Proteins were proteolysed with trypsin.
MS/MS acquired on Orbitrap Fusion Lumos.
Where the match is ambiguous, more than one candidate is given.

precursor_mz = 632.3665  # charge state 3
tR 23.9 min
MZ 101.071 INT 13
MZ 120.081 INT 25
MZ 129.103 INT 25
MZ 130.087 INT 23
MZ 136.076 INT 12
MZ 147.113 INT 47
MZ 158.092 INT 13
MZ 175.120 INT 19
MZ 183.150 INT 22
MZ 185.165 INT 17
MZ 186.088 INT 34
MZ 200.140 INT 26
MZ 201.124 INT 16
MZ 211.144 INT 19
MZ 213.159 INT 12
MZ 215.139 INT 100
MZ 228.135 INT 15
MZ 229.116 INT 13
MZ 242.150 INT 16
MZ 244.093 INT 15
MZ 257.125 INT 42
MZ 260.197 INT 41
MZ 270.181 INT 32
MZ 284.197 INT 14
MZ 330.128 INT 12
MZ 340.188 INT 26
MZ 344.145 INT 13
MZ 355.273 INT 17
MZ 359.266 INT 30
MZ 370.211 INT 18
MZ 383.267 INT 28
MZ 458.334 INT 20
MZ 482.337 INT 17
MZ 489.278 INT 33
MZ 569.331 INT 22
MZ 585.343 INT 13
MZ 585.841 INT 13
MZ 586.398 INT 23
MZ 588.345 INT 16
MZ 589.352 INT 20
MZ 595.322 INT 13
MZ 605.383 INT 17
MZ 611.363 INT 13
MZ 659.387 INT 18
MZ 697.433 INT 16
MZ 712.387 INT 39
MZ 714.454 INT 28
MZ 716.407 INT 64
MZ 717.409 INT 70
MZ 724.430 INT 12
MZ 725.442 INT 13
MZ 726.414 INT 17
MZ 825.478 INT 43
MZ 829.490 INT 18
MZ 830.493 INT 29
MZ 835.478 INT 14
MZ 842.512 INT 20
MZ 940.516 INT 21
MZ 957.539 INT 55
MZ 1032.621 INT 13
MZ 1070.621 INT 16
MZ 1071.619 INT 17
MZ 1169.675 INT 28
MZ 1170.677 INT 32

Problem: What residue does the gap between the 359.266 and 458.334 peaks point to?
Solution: Difference 99.068, in line with valine (V) (residue mass 99.068).

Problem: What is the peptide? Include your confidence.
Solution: {"VGLLVDDLLDQQQVVIK": "firm, 99%"}

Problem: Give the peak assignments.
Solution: Imm-Q 101.071; a2 129.103; y1-NH3 130.087; y1 147.113; y2 260.197; b3 270.181; internal GLL 284.197; internal VDD 330.128; internal DDL 344.145; a4 355.273; y3 359.266; b4 383.267; y4 458.334; b5 482.337; y5 586.398; y6-NH3 697.433; b7 712.387; y6 714.454; b8 825.478; y7 842.512; y8-NH3 940.516; y8 957.539; y9 1070.621
Likely interfering peptide: NAALLAGLPIEIGAVTVNR, 3+, precursor 631.37. Ions: y1 175.120; b2 186.088; b3 257.125; b4 370.211; y4 489.278; y5 588.345; y6 659.387; y7 716.407; y8 829.490; y10 1071.619